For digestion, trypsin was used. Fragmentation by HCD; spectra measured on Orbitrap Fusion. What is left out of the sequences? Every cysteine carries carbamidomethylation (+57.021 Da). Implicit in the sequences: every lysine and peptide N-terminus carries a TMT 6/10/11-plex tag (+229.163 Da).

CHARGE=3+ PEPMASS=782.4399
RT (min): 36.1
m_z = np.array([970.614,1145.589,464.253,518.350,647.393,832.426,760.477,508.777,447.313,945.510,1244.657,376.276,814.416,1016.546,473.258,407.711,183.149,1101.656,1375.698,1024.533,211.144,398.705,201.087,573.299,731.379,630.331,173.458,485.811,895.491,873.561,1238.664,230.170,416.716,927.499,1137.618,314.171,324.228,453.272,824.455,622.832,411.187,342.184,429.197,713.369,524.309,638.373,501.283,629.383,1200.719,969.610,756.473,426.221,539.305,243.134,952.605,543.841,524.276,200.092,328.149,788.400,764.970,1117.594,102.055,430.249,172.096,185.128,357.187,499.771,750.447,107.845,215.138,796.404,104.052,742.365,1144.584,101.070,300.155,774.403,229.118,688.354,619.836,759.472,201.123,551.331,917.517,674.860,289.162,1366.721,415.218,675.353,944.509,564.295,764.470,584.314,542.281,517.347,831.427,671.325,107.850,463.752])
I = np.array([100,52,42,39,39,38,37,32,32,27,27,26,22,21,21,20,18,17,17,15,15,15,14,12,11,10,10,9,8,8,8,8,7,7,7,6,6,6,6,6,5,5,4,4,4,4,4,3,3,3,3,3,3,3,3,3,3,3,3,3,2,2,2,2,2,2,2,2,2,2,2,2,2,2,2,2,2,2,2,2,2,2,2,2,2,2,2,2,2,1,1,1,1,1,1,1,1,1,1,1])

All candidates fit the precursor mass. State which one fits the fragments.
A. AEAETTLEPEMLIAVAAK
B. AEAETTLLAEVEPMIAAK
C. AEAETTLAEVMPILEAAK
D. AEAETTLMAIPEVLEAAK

Answer: C
Matches among the b and y ions: 9 for A, 9 for B, 21 for C and 11 for D.

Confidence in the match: 0.99
Fragment assignments: 102.055 -> immonium E; 104.052 -> immonium M; 183.149 -> internal PI-CO; 185.128 -> internal LA; 201.087 -> internal EA; 201.123 -> internal EV-CO; 211.144 -> internal PI; 215.138 -> internal TL; 229.118 -> internal EV; 230.170 -> whole tag; 243.134 -> internal LE; 300.155 -> internal AEV; 314.171 -> internal LAE; 324.228 -> internal PIL; 342.184 -> internal MPI; 376.276 -> y1; 415.218 -> internal TLAE; 430.249 -> b2; 447.313 -> y2; 453.272 -> internal PILE; 485.811 -> y7++; 501.283 -> b3; 518.350 -> y3; 524.309 -> internal PILEA; 551.331 -> y8++; 629.383 -> y4-H2O; 630.331 -> b4; 647.393 -> y4; 713.369 -> b5-H2O; 731.379 -> b5; 760.477 -> y5; 814.416 -> b6-H2O; 832.426 -> b6; 873.561 -> y6; 917.517 -> a7; 927.499 -> b7-H2O; 945.510 -> b7; 952.605 -> y7-H2O; 970.614 -> y7; 1016.546 -> b8; 1101.656 -> y8; 1117.594 -> a9; 1145.589 -> b9; 1200.719 -> y9; 1244.657 -> b10; 1375.698 -> b11